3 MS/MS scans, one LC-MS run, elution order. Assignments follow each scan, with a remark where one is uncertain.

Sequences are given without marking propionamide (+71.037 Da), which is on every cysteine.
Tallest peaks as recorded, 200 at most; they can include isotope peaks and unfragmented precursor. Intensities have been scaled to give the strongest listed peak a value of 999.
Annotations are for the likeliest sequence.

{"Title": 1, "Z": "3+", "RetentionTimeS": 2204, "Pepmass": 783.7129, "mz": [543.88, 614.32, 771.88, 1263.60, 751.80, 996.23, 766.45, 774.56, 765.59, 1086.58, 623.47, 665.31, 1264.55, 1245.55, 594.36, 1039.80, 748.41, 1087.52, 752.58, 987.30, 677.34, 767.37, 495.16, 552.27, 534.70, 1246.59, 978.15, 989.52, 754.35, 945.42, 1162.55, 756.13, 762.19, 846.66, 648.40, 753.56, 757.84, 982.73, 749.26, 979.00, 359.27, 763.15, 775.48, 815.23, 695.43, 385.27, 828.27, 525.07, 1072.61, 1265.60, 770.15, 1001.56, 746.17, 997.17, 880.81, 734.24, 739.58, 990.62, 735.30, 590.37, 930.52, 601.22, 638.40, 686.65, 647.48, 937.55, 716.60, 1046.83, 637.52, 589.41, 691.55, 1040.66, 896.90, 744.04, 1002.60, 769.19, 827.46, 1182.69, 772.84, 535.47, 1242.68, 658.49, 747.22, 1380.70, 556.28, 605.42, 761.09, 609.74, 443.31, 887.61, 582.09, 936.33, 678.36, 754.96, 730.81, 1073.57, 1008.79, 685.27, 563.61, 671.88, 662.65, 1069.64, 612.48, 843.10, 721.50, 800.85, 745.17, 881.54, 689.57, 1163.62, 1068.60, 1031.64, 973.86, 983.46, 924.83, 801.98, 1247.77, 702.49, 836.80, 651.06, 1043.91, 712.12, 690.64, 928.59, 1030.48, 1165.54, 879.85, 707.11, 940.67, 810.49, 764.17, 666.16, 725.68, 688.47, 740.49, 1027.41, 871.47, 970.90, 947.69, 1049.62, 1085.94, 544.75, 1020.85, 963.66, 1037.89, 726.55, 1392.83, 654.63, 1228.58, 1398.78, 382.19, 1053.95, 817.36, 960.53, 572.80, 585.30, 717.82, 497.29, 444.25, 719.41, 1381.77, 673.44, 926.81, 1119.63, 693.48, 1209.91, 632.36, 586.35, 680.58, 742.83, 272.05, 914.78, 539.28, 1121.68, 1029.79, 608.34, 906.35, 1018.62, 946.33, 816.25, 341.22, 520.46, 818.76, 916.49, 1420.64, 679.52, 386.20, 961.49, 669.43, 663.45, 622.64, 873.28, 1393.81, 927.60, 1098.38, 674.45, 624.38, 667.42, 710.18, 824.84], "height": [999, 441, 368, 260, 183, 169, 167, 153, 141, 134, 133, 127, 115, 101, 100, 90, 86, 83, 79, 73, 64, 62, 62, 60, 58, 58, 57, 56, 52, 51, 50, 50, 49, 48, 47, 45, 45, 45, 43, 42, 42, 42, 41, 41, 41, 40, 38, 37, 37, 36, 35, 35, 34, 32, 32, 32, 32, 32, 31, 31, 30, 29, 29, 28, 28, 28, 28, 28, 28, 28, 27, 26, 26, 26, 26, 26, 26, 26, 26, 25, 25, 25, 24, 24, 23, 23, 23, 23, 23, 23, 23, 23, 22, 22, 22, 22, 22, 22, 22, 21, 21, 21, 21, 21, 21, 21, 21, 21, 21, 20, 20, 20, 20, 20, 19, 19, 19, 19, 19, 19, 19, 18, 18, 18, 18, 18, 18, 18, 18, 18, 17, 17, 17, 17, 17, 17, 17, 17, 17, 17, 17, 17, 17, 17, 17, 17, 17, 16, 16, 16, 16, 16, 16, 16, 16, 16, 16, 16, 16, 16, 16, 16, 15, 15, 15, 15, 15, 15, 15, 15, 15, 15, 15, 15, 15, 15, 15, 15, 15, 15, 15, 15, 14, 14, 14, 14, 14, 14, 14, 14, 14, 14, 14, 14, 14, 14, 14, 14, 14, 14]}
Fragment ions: 443.31 y4+, 590.37 y5+ +F, 677.34 y6+ +S, 748.41 y7+ +A, 989.52 y10+ +PGS, 1086.58 y11+ +P, 543.88 y11++, 594.36 y12++ +T, 996.23 y20++, 359.27 b4+, 658.49 b7+ +PTT, 1162.55 b12+, 1263.60 b13+ +T, 1039.80 b22++, 1245.55 b13-H2O+, 623.47 b13-H2O++, 678.36 y6+ M+1, 749.26 y7+ M+1, 990.62 y10+ M+1, 1087.52 y11+ M+1, 1163.62 b12+ M+1, 1246.59 b13-H2O+ M+1, 1264.55 b13+ M+1
Top candidate: SGLTPTTSNTTTTPPGSASFGNPR - 99%
Precursor mass error: -3.2 ppm | Order not fixed by the main ion series: S1-T4, P5-T7, S8-T12, P15-S17, G21-N22, P23-R24

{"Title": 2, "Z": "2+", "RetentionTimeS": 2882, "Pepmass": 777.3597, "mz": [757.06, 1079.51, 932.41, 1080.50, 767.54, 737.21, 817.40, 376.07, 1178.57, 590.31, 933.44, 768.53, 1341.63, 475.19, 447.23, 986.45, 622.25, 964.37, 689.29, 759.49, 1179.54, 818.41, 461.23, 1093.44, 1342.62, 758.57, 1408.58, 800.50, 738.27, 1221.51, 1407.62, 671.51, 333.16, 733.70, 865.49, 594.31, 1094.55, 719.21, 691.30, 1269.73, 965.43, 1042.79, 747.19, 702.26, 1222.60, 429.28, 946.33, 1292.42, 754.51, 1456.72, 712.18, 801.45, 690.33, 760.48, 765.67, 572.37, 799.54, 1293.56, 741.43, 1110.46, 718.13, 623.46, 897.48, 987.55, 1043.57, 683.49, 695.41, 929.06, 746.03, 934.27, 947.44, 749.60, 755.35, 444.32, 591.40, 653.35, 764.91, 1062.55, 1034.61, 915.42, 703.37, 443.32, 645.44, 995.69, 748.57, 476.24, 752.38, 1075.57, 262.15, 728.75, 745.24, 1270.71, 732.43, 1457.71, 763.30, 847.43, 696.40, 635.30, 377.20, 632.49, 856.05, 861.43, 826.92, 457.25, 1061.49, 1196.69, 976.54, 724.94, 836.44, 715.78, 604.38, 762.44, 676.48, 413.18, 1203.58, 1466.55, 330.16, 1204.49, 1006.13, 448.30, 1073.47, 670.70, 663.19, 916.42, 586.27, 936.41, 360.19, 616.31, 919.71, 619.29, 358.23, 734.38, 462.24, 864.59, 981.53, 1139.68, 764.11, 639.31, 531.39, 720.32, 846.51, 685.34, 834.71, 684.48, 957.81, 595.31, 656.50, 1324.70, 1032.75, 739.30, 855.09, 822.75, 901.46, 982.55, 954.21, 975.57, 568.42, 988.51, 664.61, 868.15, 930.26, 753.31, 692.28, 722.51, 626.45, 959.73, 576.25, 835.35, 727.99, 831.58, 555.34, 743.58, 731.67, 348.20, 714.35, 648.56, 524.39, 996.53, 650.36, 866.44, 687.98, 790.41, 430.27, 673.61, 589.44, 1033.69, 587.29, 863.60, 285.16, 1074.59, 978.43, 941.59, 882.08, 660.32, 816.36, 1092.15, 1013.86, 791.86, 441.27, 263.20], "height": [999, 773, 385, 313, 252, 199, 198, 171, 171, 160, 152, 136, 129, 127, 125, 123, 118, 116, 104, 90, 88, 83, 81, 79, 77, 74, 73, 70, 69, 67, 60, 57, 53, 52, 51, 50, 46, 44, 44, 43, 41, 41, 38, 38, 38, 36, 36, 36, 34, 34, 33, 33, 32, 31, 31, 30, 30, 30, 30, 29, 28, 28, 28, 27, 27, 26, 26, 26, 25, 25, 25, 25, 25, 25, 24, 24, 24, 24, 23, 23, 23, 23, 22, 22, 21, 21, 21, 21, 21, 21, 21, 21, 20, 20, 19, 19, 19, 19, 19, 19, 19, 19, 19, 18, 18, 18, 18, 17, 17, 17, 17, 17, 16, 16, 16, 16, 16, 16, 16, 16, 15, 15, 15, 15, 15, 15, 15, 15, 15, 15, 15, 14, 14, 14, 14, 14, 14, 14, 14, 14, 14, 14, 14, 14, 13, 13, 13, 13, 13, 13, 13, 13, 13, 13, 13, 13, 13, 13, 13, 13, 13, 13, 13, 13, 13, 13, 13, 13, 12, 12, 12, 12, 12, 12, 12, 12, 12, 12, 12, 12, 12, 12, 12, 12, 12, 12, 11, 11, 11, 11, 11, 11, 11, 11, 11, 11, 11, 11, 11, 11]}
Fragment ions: 262.15 y2+ +DK, 333.16 y3+ +A, 461.23 y4+ +Q, 590.31 y5+ +E, 689.29 y6+ +V, 817.40 y7+ +Q, 932.41 y8+ +D, 1079.51 y9+ +F, 1178.57 y10+ +V, 1341.63 y11+ +Y, 1456.72 y12+ +D, 376.07 b3+ +PDY, 475.19 b4+ +V, 622.25 b5+ +F, 737.21 b6+ +D, 865.49 b7+ +Q, 964.37 b8+ +V, 1093.44 b9+ +E, 1221.51 b10+ +Q, 1407.62 b12+ +AD, 915.42 y8-NH3+, 1062.55 y9-NH3+, 719.21 b6-H2O+, 946.33 b8-H2O+, 447.23 a4+, 594.31 a5+, 377.20 b3+ M+1, 462.24 y4+ M+1, 476.24 b4+ M+1, 591.40 y5+ M+1, 690.33 y6+ M+1, 720.32 b6-H2O+ M+1, 738.27 b6+ M+1, 818.41 y7+ M+1, 866.44 b7+ M+1, 916.42 y8-NH3+ M+1, 933.44 y8+ M+1, 965.43 b8+ M+1, 1080.50 y9+ M+1, 1094.55 b9+ M+1, 1179.54 y10+ M+1, 1222.60 b10+ M+1, 1342.62 y11+ M+1, 1457.71 y12+ M+1
Top candidate: PDYVFDQVEQADK - 99%
Precursor mass error: +0.2 ppm | Order not fixed by the main ion series: none

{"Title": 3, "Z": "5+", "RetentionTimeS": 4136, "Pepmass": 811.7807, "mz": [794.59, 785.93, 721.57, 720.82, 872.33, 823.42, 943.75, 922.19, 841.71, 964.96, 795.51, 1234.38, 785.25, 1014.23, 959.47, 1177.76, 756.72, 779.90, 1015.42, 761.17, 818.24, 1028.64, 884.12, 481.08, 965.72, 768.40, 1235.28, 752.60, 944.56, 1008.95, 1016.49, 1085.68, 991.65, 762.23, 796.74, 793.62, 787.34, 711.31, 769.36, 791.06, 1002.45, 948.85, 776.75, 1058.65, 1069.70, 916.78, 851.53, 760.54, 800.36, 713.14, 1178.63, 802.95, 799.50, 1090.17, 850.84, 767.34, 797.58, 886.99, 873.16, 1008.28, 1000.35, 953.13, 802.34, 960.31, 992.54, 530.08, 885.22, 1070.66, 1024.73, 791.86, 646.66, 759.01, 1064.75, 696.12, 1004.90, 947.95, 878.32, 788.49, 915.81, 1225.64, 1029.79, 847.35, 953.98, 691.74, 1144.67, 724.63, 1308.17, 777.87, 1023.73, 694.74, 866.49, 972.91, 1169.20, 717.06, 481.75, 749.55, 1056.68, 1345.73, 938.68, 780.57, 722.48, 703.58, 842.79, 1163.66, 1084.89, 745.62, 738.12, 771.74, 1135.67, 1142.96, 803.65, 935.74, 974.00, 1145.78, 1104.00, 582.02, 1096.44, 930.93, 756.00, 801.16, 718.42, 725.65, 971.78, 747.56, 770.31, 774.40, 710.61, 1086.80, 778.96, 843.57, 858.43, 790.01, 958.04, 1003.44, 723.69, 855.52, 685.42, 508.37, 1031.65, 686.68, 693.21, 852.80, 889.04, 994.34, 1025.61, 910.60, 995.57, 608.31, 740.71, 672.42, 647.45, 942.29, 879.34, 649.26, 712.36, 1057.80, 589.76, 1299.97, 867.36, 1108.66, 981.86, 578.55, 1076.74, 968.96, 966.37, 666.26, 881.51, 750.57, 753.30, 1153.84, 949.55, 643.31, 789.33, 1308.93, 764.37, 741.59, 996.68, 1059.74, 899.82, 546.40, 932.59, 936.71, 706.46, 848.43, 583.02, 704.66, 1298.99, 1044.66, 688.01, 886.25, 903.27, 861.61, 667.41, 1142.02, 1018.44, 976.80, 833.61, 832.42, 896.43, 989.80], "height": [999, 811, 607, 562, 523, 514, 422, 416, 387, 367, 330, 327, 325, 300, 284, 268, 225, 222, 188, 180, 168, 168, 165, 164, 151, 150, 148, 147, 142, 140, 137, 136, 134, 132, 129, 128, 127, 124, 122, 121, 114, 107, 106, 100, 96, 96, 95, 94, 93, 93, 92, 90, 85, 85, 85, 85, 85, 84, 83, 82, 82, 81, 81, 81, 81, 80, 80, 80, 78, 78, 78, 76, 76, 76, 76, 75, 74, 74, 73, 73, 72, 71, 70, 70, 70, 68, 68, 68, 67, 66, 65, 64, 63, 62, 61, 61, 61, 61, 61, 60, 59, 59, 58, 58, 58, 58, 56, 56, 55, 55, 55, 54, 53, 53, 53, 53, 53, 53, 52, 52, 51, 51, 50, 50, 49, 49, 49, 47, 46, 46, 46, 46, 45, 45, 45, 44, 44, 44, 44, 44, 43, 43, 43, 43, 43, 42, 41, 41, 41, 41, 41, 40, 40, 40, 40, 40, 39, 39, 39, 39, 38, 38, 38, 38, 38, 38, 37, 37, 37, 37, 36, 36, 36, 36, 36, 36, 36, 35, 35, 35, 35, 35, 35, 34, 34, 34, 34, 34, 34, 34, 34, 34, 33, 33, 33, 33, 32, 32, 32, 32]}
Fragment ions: 720.82 y13++, 794.59 y14++ +F, 850.84 y15++ +L, 943.75 y17++ +NA, 841.71 y23+++, 922.19 y25+++ +NQ, 787.34 b6+, 767.34 b12++, 1085.68 b18++, 785.93 b20+++ +NA, 1234.38 b21++ +L, 823.42 b21+++, 872.33 b22+++ +F, 884.12 b7+ or y24+++, 1014.23 y9+ or y27+++, 788.49 b6+ M+1
Top candidate: NYHAWDPMFENQTN[+0.9840]GHIINALFPQSNAHNIDLM[+15.9949]GK - 50%; alternatively NYHAWDPMFENQTNGHIINALFPQSNAHNIDLM[+15.9949]GK as its M+1 isotope - 20%; alternatively NYHAWDPMFEN[+0.9840]QTNGHIINALFPQSNAHNIDLM[+15.9949]GK - 10%; alternatively something unlisted - 20%

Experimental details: Digestion: trypsin. Instrument = LTQ Orbitrap Velos; fragmentation = CID. Fragment m/z values are accurate only to about 0.5.